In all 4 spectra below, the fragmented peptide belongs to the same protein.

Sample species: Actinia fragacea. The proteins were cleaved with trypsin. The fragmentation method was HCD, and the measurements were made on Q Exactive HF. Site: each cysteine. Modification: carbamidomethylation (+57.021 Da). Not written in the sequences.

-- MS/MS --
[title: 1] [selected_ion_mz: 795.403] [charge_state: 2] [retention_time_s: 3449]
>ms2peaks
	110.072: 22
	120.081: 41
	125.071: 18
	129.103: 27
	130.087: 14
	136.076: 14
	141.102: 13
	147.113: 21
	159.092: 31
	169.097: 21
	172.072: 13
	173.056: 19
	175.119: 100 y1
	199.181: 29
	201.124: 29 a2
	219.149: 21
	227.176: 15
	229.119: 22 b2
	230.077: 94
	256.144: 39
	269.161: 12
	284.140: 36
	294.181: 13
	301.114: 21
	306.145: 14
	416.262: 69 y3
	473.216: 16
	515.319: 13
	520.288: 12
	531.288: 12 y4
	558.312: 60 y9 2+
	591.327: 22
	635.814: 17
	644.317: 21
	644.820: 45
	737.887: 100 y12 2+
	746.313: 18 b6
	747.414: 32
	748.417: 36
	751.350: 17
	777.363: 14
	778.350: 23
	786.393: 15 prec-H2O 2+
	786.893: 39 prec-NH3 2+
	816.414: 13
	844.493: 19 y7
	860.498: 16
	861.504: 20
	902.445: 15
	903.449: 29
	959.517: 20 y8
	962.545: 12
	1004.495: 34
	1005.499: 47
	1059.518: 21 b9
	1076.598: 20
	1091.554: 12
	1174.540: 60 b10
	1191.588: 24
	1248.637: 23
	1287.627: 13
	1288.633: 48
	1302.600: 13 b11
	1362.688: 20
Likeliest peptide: DLMDRDSIIDQLR
P(correct): 99%
Other possibilities: none close

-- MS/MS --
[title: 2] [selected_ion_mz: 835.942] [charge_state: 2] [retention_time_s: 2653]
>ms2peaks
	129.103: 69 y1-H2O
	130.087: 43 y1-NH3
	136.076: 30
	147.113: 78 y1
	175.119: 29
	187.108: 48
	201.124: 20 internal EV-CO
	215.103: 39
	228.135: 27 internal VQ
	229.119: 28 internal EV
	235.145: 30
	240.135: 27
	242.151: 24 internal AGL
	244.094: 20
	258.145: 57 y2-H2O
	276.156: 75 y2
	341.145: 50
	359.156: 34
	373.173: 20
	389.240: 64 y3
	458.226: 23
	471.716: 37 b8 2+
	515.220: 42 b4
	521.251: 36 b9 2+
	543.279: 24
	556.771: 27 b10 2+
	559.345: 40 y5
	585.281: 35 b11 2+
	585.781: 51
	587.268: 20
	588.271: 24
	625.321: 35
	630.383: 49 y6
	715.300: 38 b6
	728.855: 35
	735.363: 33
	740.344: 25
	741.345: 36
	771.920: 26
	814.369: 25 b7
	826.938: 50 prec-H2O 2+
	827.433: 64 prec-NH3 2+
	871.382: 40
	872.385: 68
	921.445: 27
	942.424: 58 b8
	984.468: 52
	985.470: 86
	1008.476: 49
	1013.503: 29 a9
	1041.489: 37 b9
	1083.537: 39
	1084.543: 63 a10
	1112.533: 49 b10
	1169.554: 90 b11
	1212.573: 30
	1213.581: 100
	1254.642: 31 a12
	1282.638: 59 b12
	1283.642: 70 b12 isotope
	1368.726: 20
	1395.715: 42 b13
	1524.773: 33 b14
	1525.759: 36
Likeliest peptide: ERNDAEVQVAGLLEK
P(correct): 90%
Other possibilities: RENDAEVQVAGLLEK 5%
The peaks leave doubt about the order of one residue pair.
Further peaks fit a co-eluting peptide: DVSGVEVLMDQHQGR/2 at m/z 835.40, with 175.119 (y1) | 215.103 (b2) | 359.156 (b4) | 458.226 (b5) | 587.268 (b6) | 625.321 (y5) | 740.344 (y6) | 871.382 (y7) | 984.468 (y8) | 1083.537 (y9) | 1212.573 (y10)

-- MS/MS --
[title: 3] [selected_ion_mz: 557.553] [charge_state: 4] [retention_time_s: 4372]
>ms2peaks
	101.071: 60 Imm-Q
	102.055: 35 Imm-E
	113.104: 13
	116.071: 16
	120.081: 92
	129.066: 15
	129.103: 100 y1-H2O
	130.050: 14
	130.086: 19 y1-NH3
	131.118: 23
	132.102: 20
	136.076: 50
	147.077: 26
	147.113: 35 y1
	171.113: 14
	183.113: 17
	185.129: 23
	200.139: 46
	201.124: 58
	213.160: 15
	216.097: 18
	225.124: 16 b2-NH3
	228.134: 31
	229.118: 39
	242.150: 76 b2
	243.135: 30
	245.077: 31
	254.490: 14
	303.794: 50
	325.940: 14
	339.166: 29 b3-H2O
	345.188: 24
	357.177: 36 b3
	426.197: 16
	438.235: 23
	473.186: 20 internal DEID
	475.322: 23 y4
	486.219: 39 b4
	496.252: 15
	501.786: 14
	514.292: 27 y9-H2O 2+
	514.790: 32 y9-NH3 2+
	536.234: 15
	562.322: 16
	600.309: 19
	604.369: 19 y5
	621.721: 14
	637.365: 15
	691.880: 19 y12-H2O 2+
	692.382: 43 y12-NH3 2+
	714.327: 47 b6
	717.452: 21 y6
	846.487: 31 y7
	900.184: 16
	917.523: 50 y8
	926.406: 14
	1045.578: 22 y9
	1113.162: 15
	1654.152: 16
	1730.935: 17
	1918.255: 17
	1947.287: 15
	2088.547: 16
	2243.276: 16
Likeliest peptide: LQDEIDIQNLQAELESLKK
P(correct): 99%
Other possibilities: none close

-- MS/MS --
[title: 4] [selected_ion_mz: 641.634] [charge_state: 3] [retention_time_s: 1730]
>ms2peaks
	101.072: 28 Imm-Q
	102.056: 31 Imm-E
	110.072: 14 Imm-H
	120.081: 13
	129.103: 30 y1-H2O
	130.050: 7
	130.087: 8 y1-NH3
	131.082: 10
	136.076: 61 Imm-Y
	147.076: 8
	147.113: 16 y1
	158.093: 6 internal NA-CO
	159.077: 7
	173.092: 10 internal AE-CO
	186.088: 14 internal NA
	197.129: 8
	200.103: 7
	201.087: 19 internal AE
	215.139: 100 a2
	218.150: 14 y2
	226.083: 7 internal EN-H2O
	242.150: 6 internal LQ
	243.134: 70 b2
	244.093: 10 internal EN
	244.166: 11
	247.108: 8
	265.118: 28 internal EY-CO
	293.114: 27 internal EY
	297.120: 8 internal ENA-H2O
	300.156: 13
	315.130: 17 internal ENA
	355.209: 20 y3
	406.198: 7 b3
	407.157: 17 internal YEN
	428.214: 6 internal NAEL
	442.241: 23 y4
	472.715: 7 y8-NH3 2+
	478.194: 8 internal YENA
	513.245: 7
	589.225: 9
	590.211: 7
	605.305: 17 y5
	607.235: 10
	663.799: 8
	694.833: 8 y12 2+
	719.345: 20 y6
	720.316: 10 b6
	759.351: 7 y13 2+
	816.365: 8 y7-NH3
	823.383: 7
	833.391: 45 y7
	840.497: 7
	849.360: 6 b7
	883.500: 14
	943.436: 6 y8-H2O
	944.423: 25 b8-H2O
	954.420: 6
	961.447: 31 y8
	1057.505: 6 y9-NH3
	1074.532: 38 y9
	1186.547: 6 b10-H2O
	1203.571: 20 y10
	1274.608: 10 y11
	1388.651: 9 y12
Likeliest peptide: LEYENAELQNNYSHAK
P(correct): 99%
Other possibilities: none close

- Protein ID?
  Major antigen-like (LOC116302483, A0A6P8IMP2, Actinia tenebrosa).